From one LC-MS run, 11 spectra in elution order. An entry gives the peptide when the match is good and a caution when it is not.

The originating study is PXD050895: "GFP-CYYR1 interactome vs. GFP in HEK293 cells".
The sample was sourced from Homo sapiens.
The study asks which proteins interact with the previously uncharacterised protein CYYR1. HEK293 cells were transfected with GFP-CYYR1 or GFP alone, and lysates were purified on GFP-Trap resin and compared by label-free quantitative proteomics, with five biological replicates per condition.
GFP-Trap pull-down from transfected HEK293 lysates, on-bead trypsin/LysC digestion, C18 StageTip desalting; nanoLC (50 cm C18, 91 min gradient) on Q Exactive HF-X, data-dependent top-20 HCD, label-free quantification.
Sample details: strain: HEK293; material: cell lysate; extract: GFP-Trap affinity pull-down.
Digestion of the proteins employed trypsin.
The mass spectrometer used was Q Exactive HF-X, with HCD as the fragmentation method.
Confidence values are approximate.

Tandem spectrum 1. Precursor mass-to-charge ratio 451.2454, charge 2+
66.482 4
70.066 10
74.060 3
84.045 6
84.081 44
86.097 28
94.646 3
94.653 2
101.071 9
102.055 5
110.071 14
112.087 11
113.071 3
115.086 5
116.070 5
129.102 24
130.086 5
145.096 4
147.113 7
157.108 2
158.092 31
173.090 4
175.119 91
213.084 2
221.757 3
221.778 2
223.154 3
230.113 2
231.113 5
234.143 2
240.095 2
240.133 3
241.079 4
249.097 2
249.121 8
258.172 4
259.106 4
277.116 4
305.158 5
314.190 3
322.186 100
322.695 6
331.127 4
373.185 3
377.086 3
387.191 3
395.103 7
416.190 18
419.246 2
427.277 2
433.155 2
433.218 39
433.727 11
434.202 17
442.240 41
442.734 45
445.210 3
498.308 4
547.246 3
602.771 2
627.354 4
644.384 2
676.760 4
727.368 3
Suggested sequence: unknown

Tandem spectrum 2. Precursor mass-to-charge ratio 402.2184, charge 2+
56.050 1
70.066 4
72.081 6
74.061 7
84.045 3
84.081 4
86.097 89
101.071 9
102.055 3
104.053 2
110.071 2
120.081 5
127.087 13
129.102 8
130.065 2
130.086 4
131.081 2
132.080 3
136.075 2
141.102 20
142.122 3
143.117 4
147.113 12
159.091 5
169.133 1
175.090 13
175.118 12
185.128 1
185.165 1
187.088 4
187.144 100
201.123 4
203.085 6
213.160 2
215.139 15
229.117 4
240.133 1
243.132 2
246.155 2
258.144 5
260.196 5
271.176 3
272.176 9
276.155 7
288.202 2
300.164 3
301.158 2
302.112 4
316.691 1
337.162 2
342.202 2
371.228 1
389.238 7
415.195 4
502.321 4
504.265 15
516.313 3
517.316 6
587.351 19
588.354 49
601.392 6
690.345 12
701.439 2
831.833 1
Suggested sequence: LSGIEER 0.25; else SAQQELK 0.10
More than one sequence is compatible with the scan.
Fragment matches under the best match: y1 +R 175.118; y6 690.345; b2 +LS 201.123; b3 +G 258.144; b4 +I 371.228; y3-H2O 415.195; y6-NH3^2+ 337.162; b3-H2O 240.133; E-H2O immonium 84.045; L/I immonium 86.097; E immonium 102.055

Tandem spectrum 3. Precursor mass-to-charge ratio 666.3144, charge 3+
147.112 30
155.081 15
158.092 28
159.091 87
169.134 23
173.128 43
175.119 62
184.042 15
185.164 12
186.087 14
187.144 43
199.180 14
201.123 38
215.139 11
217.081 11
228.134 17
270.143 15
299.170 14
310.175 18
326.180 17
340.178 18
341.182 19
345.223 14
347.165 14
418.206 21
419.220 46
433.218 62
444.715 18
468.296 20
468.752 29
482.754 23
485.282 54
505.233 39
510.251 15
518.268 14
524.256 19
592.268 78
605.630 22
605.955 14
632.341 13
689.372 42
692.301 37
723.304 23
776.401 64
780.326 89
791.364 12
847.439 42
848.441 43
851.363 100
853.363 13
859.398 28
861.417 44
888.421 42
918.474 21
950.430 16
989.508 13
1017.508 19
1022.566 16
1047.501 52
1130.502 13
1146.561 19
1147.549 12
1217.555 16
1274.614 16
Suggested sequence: no reliable match
Several fragments fit a peptide of similar m/z: NALVSHLDGTTPVCEDIGR (3+), giving y1 175.119; b2 186.087; b3 299.170; y3 345.223; y6 692.301; y8 888.421; y11 1147.549

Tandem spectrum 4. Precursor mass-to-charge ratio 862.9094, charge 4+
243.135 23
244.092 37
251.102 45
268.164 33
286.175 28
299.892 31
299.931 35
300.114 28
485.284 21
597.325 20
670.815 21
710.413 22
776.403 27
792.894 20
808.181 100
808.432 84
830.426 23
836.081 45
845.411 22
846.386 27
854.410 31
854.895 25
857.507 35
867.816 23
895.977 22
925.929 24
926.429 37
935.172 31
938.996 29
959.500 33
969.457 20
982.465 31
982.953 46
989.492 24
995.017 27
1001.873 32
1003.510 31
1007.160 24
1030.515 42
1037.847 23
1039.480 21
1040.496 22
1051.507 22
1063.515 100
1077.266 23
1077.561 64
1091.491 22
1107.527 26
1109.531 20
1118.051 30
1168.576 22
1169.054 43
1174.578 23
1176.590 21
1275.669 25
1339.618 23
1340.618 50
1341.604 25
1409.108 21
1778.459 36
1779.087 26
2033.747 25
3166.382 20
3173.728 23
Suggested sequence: no confident match

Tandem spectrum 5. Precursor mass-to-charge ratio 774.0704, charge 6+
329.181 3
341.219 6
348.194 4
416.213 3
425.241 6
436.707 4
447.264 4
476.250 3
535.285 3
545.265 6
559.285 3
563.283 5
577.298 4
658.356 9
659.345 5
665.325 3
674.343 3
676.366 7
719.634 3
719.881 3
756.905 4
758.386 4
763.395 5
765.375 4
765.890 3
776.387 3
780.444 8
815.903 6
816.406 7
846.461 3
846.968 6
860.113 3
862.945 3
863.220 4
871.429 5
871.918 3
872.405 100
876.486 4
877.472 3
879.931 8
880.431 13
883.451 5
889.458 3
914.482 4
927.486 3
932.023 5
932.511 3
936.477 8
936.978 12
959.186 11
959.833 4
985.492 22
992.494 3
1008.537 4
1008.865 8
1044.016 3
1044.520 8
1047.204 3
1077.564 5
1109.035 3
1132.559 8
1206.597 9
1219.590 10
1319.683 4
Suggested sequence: no confident match

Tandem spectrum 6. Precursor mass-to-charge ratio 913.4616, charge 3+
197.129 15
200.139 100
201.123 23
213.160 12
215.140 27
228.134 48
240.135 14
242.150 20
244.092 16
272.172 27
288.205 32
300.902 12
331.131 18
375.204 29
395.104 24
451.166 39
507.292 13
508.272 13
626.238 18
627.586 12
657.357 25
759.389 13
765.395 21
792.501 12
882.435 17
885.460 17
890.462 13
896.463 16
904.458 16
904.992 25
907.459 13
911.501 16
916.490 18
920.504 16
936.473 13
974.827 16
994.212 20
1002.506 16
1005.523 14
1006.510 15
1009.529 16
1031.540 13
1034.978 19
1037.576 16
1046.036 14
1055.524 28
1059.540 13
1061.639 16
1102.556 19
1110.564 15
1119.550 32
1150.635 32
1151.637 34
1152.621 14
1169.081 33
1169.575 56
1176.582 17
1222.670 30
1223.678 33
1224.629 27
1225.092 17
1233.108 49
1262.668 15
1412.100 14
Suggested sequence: no peptide assigned

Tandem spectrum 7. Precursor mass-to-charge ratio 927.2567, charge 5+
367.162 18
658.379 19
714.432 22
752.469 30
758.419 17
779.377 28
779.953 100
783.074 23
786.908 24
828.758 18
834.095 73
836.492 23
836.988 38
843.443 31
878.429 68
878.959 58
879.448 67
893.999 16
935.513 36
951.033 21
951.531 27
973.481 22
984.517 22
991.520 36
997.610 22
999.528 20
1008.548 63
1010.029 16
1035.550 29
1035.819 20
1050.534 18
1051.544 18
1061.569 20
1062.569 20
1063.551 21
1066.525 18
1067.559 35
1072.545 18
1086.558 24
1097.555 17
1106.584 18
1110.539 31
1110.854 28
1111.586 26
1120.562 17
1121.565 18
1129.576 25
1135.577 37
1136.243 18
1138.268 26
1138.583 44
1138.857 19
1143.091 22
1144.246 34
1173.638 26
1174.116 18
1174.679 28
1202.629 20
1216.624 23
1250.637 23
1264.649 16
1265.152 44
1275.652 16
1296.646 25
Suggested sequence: no peptide assigned

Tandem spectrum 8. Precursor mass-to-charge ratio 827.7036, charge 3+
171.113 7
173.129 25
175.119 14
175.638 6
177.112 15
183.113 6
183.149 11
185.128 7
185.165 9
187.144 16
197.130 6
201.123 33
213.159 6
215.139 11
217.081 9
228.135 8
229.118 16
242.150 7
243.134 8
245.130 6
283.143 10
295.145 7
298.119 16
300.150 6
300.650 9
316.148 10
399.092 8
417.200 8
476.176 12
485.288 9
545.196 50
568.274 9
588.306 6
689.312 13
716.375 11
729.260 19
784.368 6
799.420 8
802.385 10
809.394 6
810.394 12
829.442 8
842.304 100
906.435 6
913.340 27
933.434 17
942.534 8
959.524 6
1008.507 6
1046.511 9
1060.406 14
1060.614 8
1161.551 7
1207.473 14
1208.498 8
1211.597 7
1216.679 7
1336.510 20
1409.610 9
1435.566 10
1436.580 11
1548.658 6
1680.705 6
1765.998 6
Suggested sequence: not identified

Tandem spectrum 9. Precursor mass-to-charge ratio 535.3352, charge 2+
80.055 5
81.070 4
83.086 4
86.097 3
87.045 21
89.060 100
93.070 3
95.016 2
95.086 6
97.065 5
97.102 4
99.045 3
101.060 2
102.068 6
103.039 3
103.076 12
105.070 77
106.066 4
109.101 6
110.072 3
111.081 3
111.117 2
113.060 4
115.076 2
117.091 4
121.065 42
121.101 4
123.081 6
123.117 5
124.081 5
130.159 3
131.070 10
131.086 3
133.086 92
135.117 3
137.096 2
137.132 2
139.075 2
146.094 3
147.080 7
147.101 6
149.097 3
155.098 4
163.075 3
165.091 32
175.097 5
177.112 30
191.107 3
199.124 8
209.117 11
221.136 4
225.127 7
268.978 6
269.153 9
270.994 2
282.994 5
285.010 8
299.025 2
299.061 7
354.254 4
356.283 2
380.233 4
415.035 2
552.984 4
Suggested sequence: not identified

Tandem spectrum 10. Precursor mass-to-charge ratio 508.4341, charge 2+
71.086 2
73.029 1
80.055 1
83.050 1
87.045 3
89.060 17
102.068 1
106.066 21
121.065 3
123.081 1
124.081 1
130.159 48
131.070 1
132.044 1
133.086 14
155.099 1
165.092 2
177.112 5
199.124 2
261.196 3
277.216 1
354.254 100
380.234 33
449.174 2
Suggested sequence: no peptide assigned

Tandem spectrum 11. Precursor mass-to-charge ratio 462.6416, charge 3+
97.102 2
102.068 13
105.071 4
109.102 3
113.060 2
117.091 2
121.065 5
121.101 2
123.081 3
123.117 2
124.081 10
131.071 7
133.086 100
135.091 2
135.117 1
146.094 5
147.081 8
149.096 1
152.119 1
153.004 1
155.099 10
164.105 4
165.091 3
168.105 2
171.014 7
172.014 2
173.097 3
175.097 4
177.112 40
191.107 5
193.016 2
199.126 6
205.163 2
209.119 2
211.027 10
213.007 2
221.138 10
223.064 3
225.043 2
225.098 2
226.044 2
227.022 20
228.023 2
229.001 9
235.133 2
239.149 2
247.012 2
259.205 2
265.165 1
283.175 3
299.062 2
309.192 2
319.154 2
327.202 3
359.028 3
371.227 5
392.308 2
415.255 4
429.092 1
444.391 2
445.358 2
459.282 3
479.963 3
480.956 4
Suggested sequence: none found